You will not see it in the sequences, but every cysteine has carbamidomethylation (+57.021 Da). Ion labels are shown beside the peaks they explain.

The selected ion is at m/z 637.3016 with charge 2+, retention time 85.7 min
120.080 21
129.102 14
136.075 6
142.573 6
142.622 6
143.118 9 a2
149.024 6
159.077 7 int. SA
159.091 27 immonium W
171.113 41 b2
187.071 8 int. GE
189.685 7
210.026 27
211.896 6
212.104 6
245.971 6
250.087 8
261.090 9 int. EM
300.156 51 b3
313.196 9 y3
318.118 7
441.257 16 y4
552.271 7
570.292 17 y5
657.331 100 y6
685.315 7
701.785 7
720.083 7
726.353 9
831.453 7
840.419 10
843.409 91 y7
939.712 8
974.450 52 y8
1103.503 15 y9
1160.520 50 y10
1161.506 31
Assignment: LGEMWSEQSAK[Label:13C(6)15N(2)] (confidence 99%)
Mods: a heavy SILAC label on K11; Elemental formula: C48[13C]6H84N12[15N]2O19S; Precursor error: -1.1 ppm; Bond coverage: 8 of 10; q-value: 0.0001; From protein: High mobility group protein B2 (HMGB2, P26583); Location: 129-139; Taxon: Homo sapiens; Neutral mass: 1272.589 Da; Order not fixed by the main ion series: S9-K11

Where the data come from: Organism(s): Homo sapiens. Conditions of this sample: strain: HEK293T; material: cells; extract: FLAG pull-down of PP7-tagged RNA. enzyme=trypsin. Acquired on Orbitrap Fusion with HCD.